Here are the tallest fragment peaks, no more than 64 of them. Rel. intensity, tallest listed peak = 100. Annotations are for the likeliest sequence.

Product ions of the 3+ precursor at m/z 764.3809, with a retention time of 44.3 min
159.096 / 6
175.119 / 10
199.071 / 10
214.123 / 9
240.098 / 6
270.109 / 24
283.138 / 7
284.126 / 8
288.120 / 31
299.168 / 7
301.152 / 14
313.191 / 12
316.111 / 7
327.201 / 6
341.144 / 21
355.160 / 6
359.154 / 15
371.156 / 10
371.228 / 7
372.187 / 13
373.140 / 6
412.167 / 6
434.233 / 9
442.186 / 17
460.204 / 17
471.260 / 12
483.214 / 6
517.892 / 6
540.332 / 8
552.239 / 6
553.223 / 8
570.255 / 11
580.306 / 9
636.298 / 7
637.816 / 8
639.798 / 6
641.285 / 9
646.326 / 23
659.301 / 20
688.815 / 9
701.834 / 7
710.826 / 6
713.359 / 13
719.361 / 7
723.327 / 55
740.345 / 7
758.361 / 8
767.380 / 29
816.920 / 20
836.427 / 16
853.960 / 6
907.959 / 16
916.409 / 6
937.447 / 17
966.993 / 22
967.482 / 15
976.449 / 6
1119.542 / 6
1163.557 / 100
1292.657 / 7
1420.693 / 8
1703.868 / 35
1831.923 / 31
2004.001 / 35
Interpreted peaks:
  175.12 y(1)
  434.23 y(4)
  636.30 y(6)
  723.33 y(7)
  836.43 y(8)
  937.45 y(9)
  1163.56 y(11)
  646.33 y(12)²⁺
  1420.69 y(13)
  767.38 y(14)²⁺
  816.92 y(15)²⁺
  1703.87 y(16)
  1831.92 y(17)
  966.99 y(18)²⁺
  2004.00 y(19)
  288.12 b(3)
  359.15 b(4)
  460.20 b(5)
  659.30 b(7)
  758.36 b(8)
  637.82 y(12)-NH3²⁺
  701.83 y(13)-H2O²⁺
  907.96 y(17)-NH3²⁺
  270.11 b(3)-H2O
  341.14 b(4)-H2O
  442.19 b(5)-H2O
  570.26 b(6)-H2O
  641.29 b(7)-H2O
  740.35 b(8)-H2O
  719.36 b(14)-H2O²⁺
  283.14 internal ATQ-H2O
  299.17 internal QAV
  301.15 internal ATQ
  371.23 internal LEK
  372.19 internal ATQA
Shortlist:
  ASEATQAVLEKPETLSSDASTR [0.99]
Elemental formula: C94H159N27O39
Calculated mass: 2290.1288 Da
Mass error: -3.5 ppm
Share of listed intensity explained: 75%
Protein match: Very long-chain specific acyl-CoA dehydrogenase, mitochondrial (Acadvl, P45953)
Termini: one end was not made by the enzyme
Order taken from the database: A1-E3, P12-E13, S17-D18, A19-T21

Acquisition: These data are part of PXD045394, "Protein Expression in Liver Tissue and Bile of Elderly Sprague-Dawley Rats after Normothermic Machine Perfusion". Material from Rattus norvegicus was analysed. Conditions of this sample: strain: Sprague-Dawley; material: liver tissue. The peptides result from digestion with trypsin. The peptides were measured on impact II.